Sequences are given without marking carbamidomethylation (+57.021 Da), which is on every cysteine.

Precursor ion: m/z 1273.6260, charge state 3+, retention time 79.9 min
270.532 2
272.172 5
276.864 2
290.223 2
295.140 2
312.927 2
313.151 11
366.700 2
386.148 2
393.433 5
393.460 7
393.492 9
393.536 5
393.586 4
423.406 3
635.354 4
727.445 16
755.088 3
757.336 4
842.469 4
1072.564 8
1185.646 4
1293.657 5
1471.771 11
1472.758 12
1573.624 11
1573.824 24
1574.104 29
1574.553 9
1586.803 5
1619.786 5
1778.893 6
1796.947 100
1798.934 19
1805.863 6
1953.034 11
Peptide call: GCPQSSIEDVESVLLDHGVPLDQASLTEDIQLTPR
Est. probability: 90%
Other contenders: none
Mods: only the fixed ones | Molecular formula: C162H264N44O60S | Monoisotopic mass: 3817.8680 Da | Error: -3.1 ppm | Backbone bonds with an ion: 9 of 34 | Observed mass: 3817.856 Da | Order taken from the database: G1-H17, G18-V19, P20-L21, Q23-S25, T27-E28, I30-T33, P34-R35
Fragment ions:
- 272.172: y2
- 295.140: internal PQS-H2O
- 313.151: internal PQS
- 386.148: internal CPQ
- 727.445: y6
- 842.469: y7
- 1072.564: y9
- 1185.646: y10
- 1471.771: y13
- 1586.803: y14
- 1796.947: y16
- 1953.034: y18

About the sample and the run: Source species: Schistosoma mansoni. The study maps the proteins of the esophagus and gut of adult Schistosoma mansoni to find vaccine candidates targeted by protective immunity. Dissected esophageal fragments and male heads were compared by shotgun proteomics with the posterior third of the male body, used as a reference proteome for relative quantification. Recorded for this sample: material: esophageal fragment; time: adult, 45 days after mouse infection. The digesting enzyme was trypsin.